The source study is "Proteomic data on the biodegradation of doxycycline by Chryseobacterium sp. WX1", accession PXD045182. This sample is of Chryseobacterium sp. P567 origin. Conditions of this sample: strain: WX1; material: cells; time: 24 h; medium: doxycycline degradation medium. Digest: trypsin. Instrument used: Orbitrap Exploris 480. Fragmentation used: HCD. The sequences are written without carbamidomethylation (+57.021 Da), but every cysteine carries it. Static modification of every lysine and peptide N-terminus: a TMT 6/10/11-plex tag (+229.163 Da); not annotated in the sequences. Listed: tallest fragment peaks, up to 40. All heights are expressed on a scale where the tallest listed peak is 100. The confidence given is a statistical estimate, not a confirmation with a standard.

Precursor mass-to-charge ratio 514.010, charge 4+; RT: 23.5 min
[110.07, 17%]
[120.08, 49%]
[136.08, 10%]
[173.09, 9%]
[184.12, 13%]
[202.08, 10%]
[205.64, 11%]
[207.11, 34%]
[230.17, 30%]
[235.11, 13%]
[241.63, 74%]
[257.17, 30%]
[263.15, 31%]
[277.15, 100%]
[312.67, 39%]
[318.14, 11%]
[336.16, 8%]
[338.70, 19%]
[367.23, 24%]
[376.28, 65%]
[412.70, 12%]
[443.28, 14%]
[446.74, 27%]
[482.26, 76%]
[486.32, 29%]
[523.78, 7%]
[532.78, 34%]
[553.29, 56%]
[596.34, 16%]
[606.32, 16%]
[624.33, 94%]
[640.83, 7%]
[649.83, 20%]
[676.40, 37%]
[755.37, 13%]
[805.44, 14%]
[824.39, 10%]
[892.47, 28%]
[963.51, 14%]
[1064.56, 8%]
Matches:
1. HDAAMSFTASEYHK (prob. 0.99)
PTMs: only the fixed ones
Matched intensity: 92%
Backbone bonds with an ion: 13 of 13
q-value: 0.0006
Precursor neutral mass: 2052.011 Da
Fragment ions:
* 110.07 = H immonium
* 120.08 = F immonium
* 136.08 = Y immonium
* 173.09 = TA internal
* 184.12 = b1^2
* 207.11 = SF-CO internal
* 230.17 = cleaved tag
* 235.11 = SF internal
* 241.63 = b2^2
* 257.17 = y2^2
* 277.15 = b3^2
* 312.67 = b4^2
* 318.14 = SFT-H2O internal
* 336.16 = SFT internal
* 338.70 = y3^2
* 367.23 = b1
* 376.28 = y1
* 412.70 = b6-H2O^2
* 446.74 = y5^2
* 482.26 = b2
* 523.78 = y7-H2O^2
* 532.78 = y7^2
* 553.29 = b3
* 596.34 = a4
* 606.32 = y8^2
* 624.33 = b4
* 640.83 = y9-H2O^2
* 649.83 = y9^2
* 676.40 = y3
* 755.37 = b5
* 805.44 = y4
* 824.39 = b6-H2O
* 892.47 = y5
* 963.51 = y6
* 1064.56 = y7